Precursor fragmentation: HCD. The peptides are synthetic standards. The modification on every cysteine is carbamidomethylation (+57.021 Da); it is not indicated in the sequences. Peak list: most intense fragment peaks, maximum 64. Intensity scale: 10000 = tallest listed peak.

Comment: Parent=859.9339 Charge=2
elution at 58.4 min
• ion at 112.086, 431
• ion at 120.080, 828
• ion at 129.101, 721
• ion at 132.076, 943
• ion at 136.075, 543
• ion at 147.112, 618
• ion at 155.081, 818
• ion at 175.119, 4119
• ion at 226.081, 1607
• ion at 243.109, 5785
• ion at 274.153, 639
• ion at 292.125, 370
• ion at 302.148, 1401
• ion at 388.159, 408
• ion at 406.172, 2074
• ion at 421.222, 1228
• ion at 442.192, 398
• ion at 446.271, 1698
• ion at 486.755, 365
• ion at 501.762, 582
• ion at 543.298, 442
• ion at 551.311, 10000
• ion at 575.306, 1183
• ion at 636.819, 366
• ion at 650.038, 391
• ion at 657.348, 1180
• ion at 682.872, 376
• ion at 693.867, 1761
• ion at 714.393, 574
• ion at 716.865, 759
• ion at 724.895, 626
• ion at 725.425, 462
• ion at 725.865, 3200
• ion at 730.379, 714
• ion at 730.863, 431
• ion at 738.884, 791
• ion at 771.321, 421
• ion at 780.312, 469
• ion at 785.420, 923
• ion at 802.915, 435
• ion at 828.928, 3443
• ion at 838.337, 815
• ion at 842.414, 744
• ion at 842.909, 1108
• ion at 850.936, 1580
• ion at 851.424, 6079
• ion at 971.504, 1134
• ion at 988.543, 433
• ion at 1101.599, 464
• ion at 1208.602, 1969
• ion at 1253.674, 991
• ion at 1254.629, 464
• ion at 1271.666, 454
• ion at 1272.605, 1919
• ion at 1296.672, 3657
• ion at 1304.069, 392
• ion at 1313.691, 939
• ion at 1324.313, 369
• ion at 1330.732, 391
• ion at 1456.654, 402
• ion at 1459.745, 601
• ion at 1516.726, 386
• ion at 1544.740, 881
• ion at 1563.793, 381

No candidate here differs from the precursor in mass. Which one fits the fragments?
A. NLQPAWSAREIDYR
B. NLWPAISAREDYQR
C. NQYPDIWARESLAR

C, i.e. NQYPDIWARESLAR.

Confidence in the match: 0.99
Matched peaks:
imm(R-NH3): 112.09
imm(Y): 136.08
y1: 175.12
b2-NH3: 226.08
b2: 243.11
b3-H2O: 388.16
b3: 406.17
y4: 446.27
y9²⁺: 551.31
y5: 575.31
y11²⁺: 657.35
y6-NH3: 714.39
y12-NH3²⁺: 730.38
y12²⁺: 738.88
y7-NH3: 785.42
y13²⁺: 802.92
prec-H2O²⁺: 850.94
prec-NH3²⁺: 851.42
y8-NH3: 971.50
y8: 988.54
y9: 1101.60
y11-NH3: 1296.67
y11: 1313.69
y12-NH3: 1459.75
b13: 1544.74